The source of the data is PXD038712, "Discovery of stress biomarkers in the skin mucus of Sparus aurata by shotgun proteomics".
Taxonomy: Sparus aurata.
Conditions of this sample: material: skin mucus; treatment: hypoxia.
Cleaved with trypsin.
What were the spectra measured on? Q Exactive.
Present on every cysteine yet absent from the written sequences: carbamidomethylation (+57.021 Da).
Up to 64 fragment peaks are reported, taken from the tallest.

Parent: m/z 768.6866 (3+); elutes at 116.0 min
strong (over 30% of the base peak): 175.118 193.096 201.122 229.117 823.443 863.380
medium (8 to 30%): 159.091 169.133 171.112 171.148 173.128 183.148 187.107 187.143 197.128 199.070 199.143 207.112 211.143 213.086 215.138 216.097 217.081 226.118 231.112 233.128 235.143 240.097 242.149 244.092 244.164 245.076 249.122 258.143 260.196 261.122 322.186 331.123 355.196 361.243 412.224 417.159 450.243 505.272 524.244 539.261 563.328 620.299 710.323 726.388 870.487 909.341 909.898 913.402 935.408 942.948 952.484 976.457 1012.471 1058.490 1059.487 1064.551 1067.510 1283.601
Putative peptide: FTEASEEDISQDEPYLQFR (confidence 90%)
Modified residues: none; Monoisotopic mass: 2303.0230 Da; Explained intensity: 29%; Backbone bonds with an ion: 10 of 18; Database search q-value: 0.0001; Protein match: FERM domain-containing protein 8 (FRMD8, A0A671U5U7); Location: 110-128; Protein's organism: Sparus aurata; Observed mass: 2303.038 Da; Residues whose order the peaks leave open: F1-T2, E3-D8, I9-Q11
Fragment annotation: 175.118 is y1 +R, 322.186 is y2 +F, 450.243 is y3 +Q, 563.328 is y4 +L, 726.388 is y5 +Y, 823.443 is y6 +P, 412.224 is y6++, 952.484 is y7 +E, 1067.510 is y8 +D, 249.122 is b2 +FT, 909.341 is b8, 231.112 is b2-H2O, 331.123 is internal SQD, 417.159 is internal EASE